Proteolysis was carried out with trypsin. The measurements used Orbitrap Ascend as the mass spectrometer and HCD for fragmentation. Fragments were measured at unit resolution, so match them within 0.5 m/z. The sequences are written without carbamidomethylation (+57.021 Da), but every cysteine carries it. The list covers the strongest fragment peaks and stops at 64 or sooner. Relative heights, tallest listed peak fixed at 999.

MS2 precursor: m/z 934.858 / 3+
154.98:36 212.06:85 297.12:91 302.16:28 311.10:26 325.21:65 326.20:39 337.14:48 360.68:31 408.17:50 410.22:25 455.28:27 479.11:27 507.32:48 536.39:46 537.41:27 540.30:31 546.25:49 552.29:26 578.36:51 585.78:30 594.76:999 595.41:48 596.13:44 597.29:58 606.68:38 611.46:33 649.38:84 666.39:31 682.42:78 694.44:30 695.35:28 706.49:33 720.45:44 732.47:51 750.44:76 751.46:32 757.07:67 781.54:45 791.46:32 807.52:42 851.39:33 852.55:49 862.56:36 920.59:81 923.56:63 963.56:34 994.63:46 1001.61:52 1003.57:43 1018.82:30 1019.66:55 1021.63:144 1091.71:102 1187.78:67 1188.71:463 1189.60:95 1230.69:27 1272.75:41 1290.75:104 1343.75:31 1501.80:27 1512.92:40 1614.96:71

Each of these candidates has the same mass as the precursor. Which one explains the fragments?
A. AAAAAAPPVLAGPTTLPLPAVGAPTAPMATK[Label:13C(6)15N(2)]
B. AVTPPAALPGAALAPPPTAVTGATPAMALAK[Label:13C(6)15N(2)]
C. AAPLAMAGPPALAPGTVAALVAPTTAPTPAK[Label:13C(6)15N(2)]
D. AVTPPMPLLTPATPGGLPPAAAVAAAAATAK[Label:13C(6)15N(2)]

AVTPPMPLLTPATPGGLPPAAAVAAAAATAK[Label:13C(6)15N(2)] (D).

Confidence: 0.99
Fragment annotation: 540.30 = y6 | 594.76 = y14^2+ | 597.29 = b6 | 611.46 = y7 | 666.39 = a7 | 682.42 = y8 | 694.44 = b7 | 757.07 = y18^2+ | 781.54 = y9 | 852.55 = y10 | 920.59 = b9 | 923.56 = y11 | 994.63 = y12 | 1003.57 = b10-H2O | 1021.63 = b10 | 1091.71 = y13 | 1188.71 = y14 | 1189.60 = y14 iso1 | 1272.75 = b13-H2O | 1290.75 = b13 | 1501.80 = b16 | 1512.92 = y18 | 1614.96 = b17